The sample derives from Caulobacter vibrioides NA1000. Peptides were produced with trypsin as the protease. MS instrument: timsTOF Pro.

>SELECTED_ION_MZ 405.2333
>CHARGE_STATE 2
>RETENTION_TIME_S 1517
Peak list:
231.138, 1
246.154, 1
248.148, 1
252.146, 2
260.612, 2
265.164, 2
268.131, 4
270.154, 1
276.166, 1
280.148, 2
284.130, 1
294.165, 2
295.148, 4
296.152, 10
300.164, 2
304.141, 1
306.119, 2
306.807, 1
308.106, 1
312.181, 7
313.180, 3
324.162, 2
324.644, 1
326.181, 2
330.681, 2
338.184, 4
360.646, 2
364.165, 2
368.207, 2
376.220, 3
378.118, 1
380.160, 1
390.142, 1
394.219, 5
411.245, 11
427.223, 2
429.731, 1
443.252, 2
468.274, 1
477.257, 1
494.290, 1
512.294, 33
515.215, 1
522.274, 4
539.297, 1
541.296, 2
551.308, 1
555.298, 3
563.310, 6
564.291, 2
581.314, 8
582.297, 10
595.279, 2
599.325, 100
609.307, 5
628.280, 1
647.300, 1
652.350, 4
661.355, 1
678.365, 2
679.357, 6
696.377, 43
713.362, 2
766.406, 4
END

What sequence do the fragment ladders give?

Precursor record: m/z 405.2333 | charge 2+ | neutral mass 808.452 Da.

y ladder, read from the C-terminal end, beginning with water plus a proton (19.018):
y2 312.181: +293.163 = tentatively H + R, order unknown
y3 411.245: +99.064 = V
y4 512.294: +101.049 = T
y5 599.325: +87.031 = S
y6 696.377: +97.052 = P
Whole peptide (MH+) minus the last y ion: 113.08 = L/I

So far the sequence reads LPSTV[293.163 Da], with masses in place of the unread parts. Each L may be isoleucine.

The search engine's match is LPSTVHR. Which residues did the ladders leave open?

HR accounts for the 293.163 gap (calc. 293.160).
Its calculated mass is 808.456 Da, and the precursor gives 808.452.

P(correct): 0.99
Peak identities: 294.165 y2-H2O | 295.148 y2-NH3 | 300.164 y5^2 | 312.181 y2 | 338.184 int TVH | 394.219 y3-NH3 | 411.245 y3 | 512.294 y4 | 581.314 y5-H2O | 582.297 y5-NH3 | 599.325 y5 | 678.365 y6-H2O | 679.357 y6-NH3 | 696.377 y6